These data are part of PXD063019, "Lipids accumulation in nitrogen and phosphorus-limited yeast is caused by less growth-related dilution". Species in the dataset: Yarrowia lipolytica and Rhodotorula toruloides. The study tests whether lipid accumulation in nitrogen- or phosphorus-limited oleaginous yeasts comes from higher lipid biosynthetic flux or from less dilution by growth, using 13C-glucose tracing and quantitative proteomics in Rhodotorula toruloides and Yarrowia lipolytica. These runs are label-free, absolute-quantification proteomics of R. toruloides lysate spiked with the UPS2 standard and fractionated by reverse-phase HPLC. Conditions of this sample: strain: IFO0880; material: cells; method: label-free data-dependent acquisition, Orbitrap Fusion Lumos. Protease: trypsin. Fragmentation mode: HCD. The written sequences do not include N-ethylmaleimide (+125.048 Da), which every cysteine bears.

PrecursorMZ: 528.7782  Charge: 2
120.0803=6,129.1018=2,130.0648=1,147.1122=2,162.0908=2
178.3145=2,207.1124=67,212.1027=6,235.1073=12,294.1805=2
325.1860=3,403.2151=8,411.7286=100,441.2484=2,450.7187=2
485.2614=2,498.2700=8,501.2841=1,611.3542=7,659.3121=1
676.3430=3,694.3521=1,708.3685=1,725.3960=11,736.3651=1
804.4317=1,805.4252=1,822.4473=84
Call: SFPNIGFFK (confident)
Elemental formula: C53H73N11O12
Monoisotopic mass: 1055.5440 Da
Error: -2.1 ppm
Explained intensity: 96%
Bond coverage: 8 of 8
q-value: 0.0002
Cleavage: one end was not made by the enzyme
Stretches of unproven order: none
Assigned peaks:
120.0803=6 Imm-F,129.1018=2 y1-H2O,130.0648=1 unassigned,147.1122=2 y1,162.0908=2 unassigned
178.3145=2 unassigned,207.1124=67 a2,212.1027=6 int(PN),235.1073=12 b2,294.1805=2 y2
325.1860=3 int(PNI),403.2151=8 y7-NH3^2,411.7286=100 y7^2,441.2484=2 y3,450.7187=2 unassigned
485.2614=2 y8^2,498.2700=8 y4,501.2841=1 unassigned,611.3542=7 y5,659.3121=1 unassigned
676.3430=3 int(PNIGFF),694.3521=1 unassigned,708.3685=1 y6-NH3,725.3960=11 y6,736.3651=1 unassigned
804.4317=1 unassigned,805.4252=1 y7-NH3,822.4473=84 y7